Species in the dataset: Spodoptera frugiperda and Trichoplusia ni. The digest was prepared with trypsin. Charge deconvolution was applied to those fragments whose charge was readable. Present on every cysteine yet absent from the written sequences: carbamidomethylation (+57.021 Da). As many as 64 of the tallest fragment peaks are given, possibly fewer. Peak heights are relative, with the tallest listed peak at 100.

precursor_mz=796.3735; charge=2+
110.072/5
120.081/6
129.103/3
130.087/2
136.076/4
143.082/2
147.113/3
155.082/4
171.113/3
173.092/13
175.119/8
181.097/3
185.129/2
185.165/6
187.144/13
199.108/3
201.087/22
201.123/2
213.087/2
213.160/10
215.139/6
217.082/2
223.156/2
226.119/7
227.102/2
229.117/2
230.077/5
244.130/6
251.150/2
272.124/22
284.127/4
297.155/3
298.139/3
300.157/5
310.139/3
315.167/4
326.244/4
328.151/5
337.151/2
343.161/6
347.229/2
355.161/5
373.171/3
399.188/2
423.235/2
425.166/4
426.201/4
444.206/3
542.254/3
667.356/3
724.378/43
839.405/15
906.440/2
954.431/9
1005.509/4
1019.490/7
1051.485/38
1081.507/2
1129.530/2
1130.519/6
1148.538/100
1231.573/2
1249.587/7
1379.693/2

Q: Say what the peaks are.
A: 120.081 [immonium F], 143.082 [int(AA)], 155.082 [int(GP)], 171.113 [int(TP-CO)], 173.092 [a2], 175.119 [y1], 181.097 [int(TP-H2O)], 199.108 [int(TP)], 201.087 [b2], 213.087 [int(PD)], 244.130 [a3], 272.124 [b3], 310.139 [int(PPD)], 315.167 [a4], 343.161 [b4], 373.171 [int(EAAT)], 423.235 [y3], 425.166 [int(PPDD)], 426.201 [b5-H2O], 444.206 [b5], 667.356 [y5], 724.378 [y6], 839.405 [y7], 954.431 [y8], 1051.485 [y9], 1130.519 [y10-H2O], 1148.538 [y10], 1231.573 [y11-H2O], 1249.587 [y11]

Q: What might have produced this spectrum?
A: AEAATPPDDGPFTFR 99%

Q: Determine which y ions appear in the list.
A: y1, y3, y5, y6, y7, y8, y9, y10 and y11.

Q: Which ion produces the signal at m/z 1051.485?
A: Peak m/z 1051.485 -> y9: the last 9 residues (PDDGPFTFR), charge 1+.

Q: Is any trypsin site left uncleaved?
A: No site was missed.